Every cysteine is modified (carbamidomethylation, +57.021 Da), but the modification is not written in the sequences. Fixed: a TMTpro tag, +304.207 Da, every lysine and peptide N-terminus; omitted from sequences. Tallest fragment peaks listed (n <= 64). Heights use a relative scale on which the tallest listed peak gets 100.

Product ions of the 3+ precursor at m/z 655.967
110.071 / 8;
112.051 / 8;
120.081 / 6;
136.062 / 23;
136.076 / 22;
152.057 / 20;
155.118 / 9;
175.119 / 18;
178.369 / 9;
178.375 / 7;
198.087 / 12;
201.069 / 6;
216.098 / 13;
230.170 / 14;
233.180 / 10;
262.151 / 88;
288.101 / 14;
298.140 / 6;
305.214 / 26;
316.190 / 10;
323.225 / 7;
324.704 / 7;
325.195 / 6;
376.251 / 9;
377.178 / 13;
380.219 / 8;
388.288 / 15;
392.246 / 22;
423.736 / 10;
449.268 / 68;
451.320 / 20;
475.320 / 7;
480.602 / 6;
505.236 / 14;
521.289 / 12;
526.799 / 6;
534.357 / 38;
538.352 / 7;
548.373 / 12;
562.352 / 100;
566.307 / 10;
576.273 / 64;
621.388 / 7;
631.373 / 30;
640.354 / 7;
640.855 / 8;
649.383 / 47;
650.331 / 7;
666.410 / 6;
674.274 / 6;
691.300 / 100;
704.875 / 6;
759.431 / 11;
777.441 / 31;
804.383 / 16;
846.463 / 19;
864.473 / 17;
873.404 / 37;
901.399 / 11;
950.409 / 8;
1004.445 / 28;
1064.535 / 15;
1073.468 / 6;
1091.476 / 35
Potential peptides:
1. SGLSQSMS(ph)IDAQDSR (confident)
Chemical formula: C69[13C]7H130N21[15N]2O33PS; Theoretical neutral mass: 1964.8835 Da; Share of listed intensity explained: 70%; Protein match: Cordon-bleu protein-like 1 (Cobll1, Q3UMF0); Location: 1259-1273; Species: Mus musculus; Neutral mass: 1964.879 Da
Fragment matches:
- 175.119: y1+
- 198.087: int(SQ-H2O)
- 216.098: int(SQ)
- 262.151: y2+
- 305.214: tag ion
- 377.178: y3+
- 392.246: b1+
- 449.268: b2+
- 505.236: y4+
- 534.357: a3+
- 562.352: b3+
- 576.273: y5+
- 621.388: a4+
- 631.373: b4-H2O+
- 649.383: b4+
- 674.274: y6-NH3+
- 691.300: y6+
- 759.431: b5-H2O+
- 777.441: b5+
- 804.383: y7+
- 846.463: b6-H2O+
- 864.473: b6+
- 873.404: y8-H3PO4+
- 1004.445: y9-H3PO4+
- 1064.535: b8-H3PO4+
- 1091.476: y10-H3PO4+

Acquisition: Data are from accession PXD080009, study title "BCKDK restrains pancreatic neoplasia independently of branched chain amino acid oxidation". Material from Mus musculus was analysed. Sample details: material: pancreas tissue; extract: phosphopeptide enrichment (Fe-NTA). enzyme=trypsin. For these measurements the instrument was Orbitrap Fusion Lumos and fragmentation was done by HCD.